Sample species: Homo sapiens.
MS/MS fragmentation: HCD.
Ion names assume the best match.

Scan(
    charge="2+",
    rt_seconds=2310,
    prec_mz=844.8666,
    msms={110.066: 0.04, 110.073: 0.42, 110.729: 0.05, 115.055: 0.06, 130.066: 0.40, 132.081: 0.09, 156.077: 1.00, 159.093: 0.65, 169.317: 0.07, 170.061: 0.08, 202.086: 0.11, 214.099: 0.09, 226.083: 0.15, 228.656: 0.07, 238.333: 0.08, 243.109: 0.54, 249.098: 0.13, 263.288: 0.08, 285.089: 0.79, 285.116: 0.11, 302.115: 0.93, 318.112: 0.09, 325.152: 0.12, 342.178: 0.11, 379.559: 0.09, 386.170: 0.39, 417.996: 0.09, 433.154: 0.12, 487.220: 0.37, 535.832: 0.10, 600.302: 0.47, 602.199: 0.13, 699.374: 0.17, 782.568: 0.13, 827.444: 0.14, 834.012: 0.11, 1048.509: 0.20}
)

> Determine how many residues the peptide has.
14 amino acid residues.

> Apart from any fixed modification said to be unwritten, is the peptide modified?
No, none to report.

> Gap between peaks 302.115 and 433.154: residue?
The step is 131.039; methionine (M) has residue mass 131.040 and matches it.

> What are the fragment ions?
156.077 -> y1 | 285.116 -> y2 | 386.170 -> y3 | 487.220 -> y4 | 600.302 -> y5 | 699.374 -> y6 | 827.444 -> y7 | 302.115 -> b2 | 433.154 -> b3 | 318.112 -> int(DMA) | 110.073 -> imm(H) | 159.093 -> imm(W)

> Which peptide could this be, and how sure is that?
- WDMADNEQVLTTEH (near certain, 99%)

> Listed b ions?
b2 and b3.